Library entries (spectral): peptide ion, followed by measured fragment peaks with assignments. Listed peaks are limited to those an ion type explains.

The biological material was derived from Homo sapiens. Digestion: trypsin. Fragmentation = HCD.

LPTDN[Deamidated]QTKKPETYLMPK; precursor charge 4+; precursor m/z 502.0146
(129.103, 49) y(1)-H2O
(136.076, 15) Imm-Y
(147.113, 19) y(1)
(183.149, 12) a(2)
(226.155, 24) y(2)-H2O
(244.166, 93) y(2)
(375.207, 19) y(3)
(429.166, 17) int. PTDN[Deamidated]
(473.744, 80) y(16) 4+
(473.995, 92) y(16) 4+ iso1
(488.289, 18) y(4)
(489.755, 15) y(8) 2+
(490.256, 17) y(8) 2+ iso1
(526.947, 13) y(13) 3+
(527.282, 14) y(13) 3+ iso1
(553.803, 9) y(9) 2+
(598.970, 41) y(15) 3+
(631.322, 100) y(16) 3+
(651.357, 19) y(5)
(668.368, 11) y(11) 2+
(732.400, 14) y(12) 2+
(752.402, 14) y(6)
(759.383, 22) b(13) 2+
(789.921, 17) y(13) 2+
(790.416, 21) y(13) 2+ iso1
(847.422, 17) y(14) 2+
(897.951, 16) y(15) 2+
(898.457, 21) y(15) 2+ iso1
(978.499, 35) y(8)
Confidence: 85%
Competing matches: LPTDNQ[Deamidated]TKKPETYLMPK (prob. 15%)

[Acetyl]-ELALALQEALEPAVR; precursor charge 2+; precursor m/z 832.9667
(169.097, 1) int. PA
(172.061, 1) b(1)
(175.120, 11) y(1)
(185.130, 1) int. LA
(268.166, 1) int. PAV
(274.187, 2) y(2)
(285.145, 37) b(2)
(338.168, 2) b(3)-H2O
(356.182, 79) b(3)
(371.193, 2) int. LQE
(425.253, 5) y(4)-NH3
(442.230, 4) int. ALQE
(442.278, 100) y(4)
(469.266, 64) b(4)
(540.304, 66) b(5)
(571.322, 33) y(5)
(653.387, 24) b(6)
(684.405, 18) y(6)
(755.444, 26) y(7)
(884.485, 30) y(8)
(910.488, 19) b(8)
(981.527, 5) b(9)
(994.526, 2) y(9)-H2O
(995.528, 6) y(9)-NH3
(1012.542, 37) y(9)
(1108.602, 2) y(10)-NH3
(1125.632, 33) y(10)
(1196.666, 26) y(11)
(1309.742, 9) y(12)
Confidence: 99%

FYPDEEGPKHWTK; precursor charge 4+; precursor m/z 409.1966
(102.055, 13) Imm-E
(110.072, 18) Imm-H
(120.081, 100) Imm-F
(127.087, 3) int. GP-CO
(129.102, 69) y(1)-H2O
(130.086, 18) y(1)-NH3
(136.076, 91) Imm-Y
(147.113, 18) y(1)
(155.081, 3) int. GP
(159.092, 17) Imm-W
(185.092, 7) int. PD-CO
(213.087, 11) int. PD
(217.081, 8) int. DE-CO
(226.154, 9) int. PK
(230.150, 4) y(2)-H2O
(245.076, 6) int. DE
(248.160, 8) y(2)
(283.144, 30) a(2)
(283.175, 3) int. GPK
(286.151, 6) y(4) 2+
(324.145, 8) int. HW
(342.128, 5) int. PDE
(427.236, 4) y(7) 2+
(434.240, 6) y(3)
(571.298, 5) y(4)
(613.796, 5) y(10) 2+
(853.464, 3) y(7)
Confidence: 99%

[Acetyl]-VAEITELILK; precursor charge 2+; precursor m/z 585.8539
(114.092, 36) a(1)
(129.102, 6) y(1)-H2O
(142.087, 35) b(1)
(147.113, 19) y(1)
(173.093, 35) int. AE-CO
(197.130, 4) int. IT-H2O
(201.087, 76) int. AE
(213.124, 58) b(2)
(215.141, 6) int. IT
(231.098, 7) int. TE
(260.197, 26) y(2)
(342.167, 55) b(3)
(344.183, 24) int. EIT
(373.281, 7) y(3)
(457.266, 24) int. ITEL
(486.367, 8) y(4)
(615.408, 12) y(5)
(716.459, 100) y(6)
(829.542, 89) y(7)
(958.587, 8) y(8)
(959.591, 8) y(8) iso1
(1029.620, 40) y(9)
Confidence: 99%

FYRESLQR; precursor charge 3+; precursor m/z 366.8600
(112.087, 2) Imm-R-NH3
(120.081, 69) Imm-F
(136.076, 13) Imm-Y
(158.093, 3) y(1)-NH3
(173.129, 22) int. SL-CO
(175.119, 19) y(1)
(201.124, 3) int. SL
(283.145, 4) a(2)
(286.151, 6) y(2)-NH3
(303.178, 12) y(2)
(385.716, 2) y(6)-H2O 2+
(386.209, 4) y(6)-NH3 2+
(394.724, 18) y(6) 2+
(449.217, 2) int. YRE
(476.255, 100) y(7) 2+
(503.295, 5) y(4)
(536.249, 3) int. YRES
(614.321, 3) y(5)-H2O
(632.337, 6) y(5)
(683.316, 5) b(5)
Confidence: 90%

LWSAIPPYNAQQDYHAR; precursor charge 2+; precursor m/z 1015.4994
(101.071, 9) Imm-Q
(110.072, 46) Imm-H
(136.076, 27) Imm-Y
(159.092, 15) Imm-W
(175.120, 22) y(1)
(272.161, 20) int. SAI
(272.178, 8) a(2)
(300.171, 46) b(2)
(327.146, 21) int. WSA-H2O
(345.157, 10) int. WSA
(369.192, 33) b(3)-H2O
(383.216, 7) y(3)
(387.204, 17) b(3)
(430.246, 10) a(4)
(440.230, 52) b(4)-H2O
(458.240, 18) b(4)
(472.219, 6) int. PPYN
(546.279, 43) y(4)
(661.308, 8) y(5)
(681.812, 11) y(11) 2+
(682.317, 12) y(11) 2+ iso1
(721.829, 9) y(12)-NH3 2+
(730.341, 61) y(12) 2+
(789.369, 8) y(6)
(988.474, 9) y(8)
(1102.501, 11) y(9)
(1265.569, 10) y(10)
(1362.610, 15) y(11)
(1442.654, 15) y(12)-NH3
(1459.675, 100) y(12)
Confidence: 99%